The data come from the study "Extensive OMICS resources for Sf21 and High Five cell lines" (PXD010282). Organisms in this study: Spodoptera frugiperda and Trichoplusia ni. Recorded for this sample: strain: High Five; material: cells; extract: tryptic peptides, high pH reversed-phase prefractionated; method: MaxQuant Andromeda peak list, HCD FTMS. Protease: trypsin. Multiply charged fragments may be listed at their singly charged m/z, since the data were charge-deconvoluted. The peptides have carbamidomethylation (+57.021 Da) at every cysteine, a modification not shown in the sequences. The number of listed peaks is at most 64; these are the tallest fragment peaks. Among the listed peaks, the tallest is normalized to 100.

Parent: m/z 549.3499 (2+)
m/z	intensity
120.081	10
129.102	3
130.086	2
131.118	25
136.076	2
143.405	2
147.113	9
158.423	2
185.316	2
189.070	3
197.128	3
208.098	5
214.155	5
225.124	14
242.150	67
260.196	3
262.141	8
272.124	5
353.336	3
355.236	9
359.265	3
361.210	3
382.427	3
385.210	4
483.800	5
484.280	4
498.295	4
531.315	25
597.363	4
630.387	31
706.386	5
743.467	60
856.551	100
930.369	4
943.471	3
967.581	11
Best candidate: LQIIVGDVLK
Est. probability: 50%
Lower-ranked matches: LQILVGDVLK [50%]
Leucine and isoleucine cannot be told apart here.
Observed mass: 1096.685 Da
What each peak is (best match): 147.113: y1, 260.196: y2, 359.265: y3, 531.315: y5, 630.387: y6, 743.467: y7, 856.551: y8, 242.150: b2, 355.236: b3, 129.102: y1-18, 130.086: y1-17, 967.581: y9-17, 483.800: y9-18(2+), 225.124: b2-17, 214.155: a2, 272.124: internal-VGD, 385.210: internal-IVGD